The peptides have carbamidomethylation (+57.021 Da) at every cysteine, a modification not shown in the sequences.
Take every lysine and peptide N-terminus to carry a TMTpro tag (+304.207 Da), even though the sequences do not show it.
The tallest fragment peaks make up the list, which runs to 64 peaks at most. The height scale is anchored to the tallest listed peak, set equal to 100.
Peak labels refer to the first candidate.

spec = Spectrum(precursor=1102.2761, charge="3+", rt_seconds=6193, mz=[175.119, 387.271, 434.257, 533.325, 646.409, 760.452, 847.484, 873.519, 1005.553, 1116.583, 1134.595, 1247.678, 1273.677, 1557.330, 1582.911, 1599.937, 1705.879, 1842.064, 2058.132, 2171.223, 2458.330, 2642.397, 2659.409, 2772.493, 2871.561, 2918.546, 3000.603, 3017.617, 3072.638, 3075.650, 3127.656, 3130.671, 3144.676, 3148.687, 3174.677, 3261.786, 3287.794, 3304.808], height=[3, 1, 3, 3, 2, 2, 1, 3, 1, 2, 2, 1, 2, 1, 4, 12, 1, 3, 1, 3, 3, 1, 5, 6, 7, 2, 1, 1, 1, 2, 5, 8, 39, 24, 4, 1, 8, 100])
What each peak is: y1 at 175.119 | y3 at 387.271 | b1 at 434.257 | b2 at 533.325 | b3 at 646.409 | b4 at 760.452 | b5 at 847.484 | y7 at 873.519 | b7 at 1005.553 | b8-H2O at 1116.583 | b8 at 1134.595 | b9 at 1247.678 | b25-NH3++ at 1557.330 | y13-NH3 at 1582.911 | y13 at 1599.937 | b13 at 1705.879 | y15 at 1842.064 | y17 at 2058.132 | y18 at 2171.223 | y21 at 2458.330 | y23-NH3 at 2642.397 | y23 at 2659.409 | y24 at 2772.493 | y25 at 2871.561 | b23 at 2918.546 | b24-NH3 at 3000.603 | b24 at 3017.617 | precursor at 3304.808
Candidate peptides:
- EVLNSGTELSEIEPNVFLRPFLEVIR (confidence 99%)
Modifications: only the fixed ones | Formula: C144[13C]7H243N35[15N]2O45 | Calculated monoisotopic mass: 3303.8039 Da | Intensity explained: 65% | Bond coverage: 14 of 25 | Species: Rattus norvegicus | Order not shown by the fragments: G6-T7, S10-E11, I12-E13, P14-R19, P20-E23

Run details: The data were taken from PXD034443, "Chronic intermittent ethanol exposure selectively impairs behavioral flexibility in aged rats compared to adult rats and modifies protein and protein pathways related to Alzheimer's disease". Source organism: Rattus norvegicus. The sample: material: hippocampus; time: aged (70 weeks old at start); tmt mix: ethanol gavage and water gavage rats; fraction: 10. The proteins had been digested by trypsin. Analysis was carried out on Q Exactive HF.